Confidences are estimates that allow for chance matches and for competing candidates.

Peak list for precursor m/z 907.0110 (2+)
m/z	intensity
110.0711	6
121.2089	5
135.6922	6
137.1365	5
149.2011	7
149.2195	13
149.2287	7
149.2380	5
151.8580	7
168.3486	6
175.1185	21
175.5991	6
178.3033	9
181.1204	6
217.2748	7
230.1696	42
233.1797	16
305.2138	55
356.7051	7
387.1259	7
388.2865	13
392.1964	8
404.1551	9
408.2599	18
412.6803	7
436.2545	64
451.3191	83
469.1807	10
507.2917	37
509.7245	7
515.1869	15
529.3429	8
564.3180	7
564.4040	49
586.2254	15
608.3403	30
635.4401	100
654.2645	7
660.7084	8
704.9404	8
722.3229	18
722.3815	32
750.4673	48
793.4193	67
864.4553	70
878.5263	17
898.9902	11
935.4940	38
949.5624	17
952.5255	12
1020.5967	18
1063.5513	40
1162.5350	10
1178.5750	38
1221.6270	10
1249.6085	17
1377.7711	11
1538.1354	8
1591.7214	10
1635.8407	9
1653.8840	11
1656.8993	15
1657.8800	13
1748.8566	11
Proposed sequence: [+304.2071]-MATNAAAQN[+0.9840]AIK[+304.2071] [99%]
Chemical formula: C65[13C]14H135N17[15N]4O24S; Theoretical neutral mass: 1812.0061 Da; Source protein: Talin-1 (Tln1, P26039); Protein's organism: Mus musculus
Annotated peaks: 305.2138 = tag ion, 408.2599 = a1, 436.2545 = b1, 451.3191 = y1, 507.2917 = b2, 564.4040 = y2, 608.3403 = b3, 635.4401 = y3, 722.3815 = b4, 750.4673 = y4, 793.4193 = b5, 864.4553 = b6, 878.5263 = y5, 935.4940 = b7, 949.5624 = y6, 1020.5967 = y7, 1063.5513 = b8, 1178.5750 = b9, 1221.6270 = a10, 1249.6085 = b10, 1377.7711 = y11

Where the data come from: organism=Mus musculus. Sample conditions: strain: C57BL/6J; genotype: wild type; mixed in run: ages 6, 15, 24 and 30 months. Protease: trypsin. The instrument was Orbitrap Fusion Lumos.